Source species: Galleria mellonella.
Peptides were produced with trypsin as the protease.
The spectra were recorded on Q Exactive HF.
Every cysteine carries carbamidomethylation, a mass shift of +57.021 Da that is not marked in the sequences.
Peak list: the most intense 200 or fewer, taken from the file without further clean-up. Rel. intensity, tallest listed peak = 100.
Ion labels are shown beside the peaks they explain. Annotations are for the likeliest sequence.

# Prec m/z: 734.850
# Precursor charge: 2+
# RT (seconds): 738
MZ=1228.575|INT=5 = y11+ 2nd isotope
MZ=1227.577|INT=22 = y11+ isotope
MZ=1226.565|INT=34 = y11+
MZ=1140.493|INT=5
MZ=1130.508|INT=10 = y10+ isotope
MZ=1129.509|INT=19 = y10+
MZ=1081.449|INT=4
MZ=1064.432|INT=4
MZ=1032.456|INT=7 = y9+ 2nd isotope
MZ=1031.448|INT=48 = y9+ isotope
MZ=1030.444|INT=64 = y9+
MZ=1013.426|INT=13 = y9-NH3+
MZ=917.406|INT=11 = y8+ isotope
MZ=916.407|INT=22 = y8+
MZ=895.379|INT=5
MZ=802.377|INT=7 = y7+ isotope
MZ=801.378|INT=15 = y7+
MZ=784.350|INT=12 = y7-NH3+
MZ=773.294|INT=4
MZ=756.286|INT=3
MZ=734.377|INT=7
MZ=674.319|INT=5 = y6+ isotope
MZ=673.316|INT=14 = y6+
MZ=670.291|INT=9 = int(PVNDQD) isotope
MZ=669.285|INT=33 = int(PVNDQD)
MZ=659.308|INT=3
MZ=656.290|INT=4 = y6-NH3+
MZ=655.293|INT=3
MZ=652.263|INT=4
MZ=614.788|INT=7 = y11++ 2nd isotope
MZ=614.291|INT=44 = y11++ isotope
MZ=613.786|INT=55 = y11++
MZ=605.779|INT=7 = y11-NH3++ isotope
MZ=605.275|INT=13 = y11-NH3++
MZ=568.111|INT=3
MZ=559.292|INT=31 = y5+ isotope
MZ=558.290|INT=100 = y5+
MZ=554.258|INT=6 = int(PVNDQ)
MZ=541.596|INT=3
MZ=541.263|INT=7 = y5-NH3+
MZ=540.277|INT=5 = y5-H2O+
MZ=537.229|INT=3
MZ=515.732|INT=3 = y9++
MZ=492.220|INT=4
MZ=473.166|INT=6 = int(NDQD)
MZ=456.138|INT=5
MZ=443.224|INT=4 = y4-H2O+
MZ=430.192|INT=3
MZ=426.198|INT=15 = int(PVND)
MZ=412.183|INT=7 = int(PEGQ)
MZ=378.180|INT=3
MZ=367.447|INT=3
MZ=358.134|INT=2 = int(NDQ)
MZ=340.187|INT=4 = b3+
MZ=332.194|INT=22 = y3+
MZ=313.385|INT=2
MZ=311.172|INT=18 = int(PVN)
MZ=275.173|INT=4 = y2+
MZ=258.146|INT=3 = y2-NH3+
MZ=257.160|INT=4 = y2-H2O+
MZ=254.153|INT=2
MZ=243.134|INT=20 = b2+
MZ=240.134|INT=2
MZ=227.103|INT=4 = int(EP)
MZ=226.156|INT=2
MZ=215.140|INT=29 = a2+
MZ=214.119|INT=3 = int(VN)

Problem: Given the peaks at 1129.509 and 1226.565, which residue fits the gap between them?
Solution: Delta = 97.056; match: proline (P) (residue mass 97.053).

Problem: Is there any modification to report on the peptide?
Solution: No modifications to list.

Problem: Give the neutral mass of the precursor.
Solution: 1467.685 Da = 2 × (m/z − 1.00728).

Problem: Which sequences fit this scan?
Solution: IEPVNDQDPEGQK
Probability correct: 0.99
Alternatives: -